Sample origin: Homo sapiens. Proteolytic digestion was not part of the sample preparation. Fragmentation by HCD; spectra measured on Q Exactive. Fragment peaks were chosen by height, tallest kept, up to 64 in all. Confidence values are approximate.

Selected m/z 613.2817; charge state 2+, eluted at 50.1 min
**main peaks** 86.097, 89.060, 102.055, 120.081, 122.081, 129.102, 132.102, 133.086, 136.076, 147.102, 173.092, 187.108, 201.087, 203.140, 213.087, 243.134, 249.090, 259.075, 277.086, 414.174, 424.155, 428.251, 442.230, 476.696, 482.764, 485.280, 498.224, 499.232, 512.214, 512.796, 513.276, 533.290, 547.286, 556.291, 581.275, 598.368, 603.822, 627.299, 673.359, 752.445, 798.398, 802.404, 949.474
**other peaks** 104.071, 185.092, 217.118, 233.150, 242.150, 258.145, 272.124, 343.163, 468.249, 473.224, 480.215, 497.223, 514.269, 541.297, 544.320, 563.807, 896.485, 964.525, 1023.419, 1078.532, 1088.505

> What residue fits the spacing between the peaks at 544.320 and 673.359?
Measured gap 129.039 versus residue mass 129.043: a match to glutamate (E).

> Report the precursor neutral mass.
1224.549 Da, from (m/z − 1.00728) × 2.

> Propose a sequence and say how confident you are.
M(ox)EFEERNAAL, 0.99

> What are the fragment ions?
  86.10 imm(L/I)
  102.06 imm(E)
  120.08 imm(F)
  132.10 y1
  203.14 y2
  213.09 b2-CH4SO
  249.09 a2
  259.08 b2-H2O
  277.09 b2
  424.16 b3
  476.70 b7++
  512.21 b8++
  544.32 y5
  673.36 y6
  802.40 y7
  949.47 y8
  1023.42 b8
Looks chimeric with: AEKRLPGPDEL/2 at m/z 612.83, with b2 201.09, y4 473.22, b4 485.28, b5 598.37, y6 627.30, b7 752.45, y8 896.49, b9 964.53